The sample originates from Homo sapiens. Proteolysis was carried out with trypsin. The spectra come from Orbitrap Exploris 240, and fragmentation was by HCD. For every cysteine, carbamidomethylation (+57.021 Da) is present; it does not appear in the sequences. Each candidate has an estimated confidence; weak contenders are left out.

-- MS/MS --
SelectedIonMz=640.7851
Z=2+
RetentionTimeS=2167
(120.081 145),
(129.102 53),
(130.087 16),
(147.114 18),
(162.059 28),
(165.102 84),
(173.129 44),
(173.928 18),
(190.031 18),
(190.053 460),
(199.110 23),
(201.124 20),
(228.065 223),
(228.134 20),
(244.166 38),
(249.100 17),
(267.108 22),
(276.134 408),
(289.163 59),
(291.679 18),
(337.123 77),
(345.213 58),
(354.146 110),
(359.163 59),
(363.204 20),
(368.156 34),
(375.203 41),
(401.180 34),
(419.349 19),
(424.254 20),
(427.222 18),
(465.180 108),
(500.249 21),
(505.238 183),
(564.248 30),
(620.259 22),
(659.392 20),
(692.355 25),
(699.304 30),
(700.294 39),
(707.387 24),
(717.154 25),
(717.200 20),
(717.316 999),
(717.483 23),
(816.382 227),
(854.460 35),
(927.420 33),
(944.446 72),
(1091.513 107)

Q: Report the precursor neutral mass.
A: Neutral mass = 2 × (m/z − 1.00728) = 1279.556 Da.

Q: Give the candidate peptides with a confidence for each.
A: (ac)-M(ox)FQVPDSEGGR - 0.99

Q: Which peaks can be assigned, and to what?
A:
289.163  y3
505.238  y5
620.259  y6
717.316  y7
359.163  y7++
816.382  y8
944.446  y9
1091.513  y10
190.053  b1
337.123  b2
465.180  b3
564.248  b4
401.180  y4-NH3
699.304  y7-H2O
700.294  y7-NH3
927.420  y9-NH3
500.249  b4-CH4SO
162.059  a1
228.134  int QV
276.134  int FQ
375.203  int FQV
120.081  imm F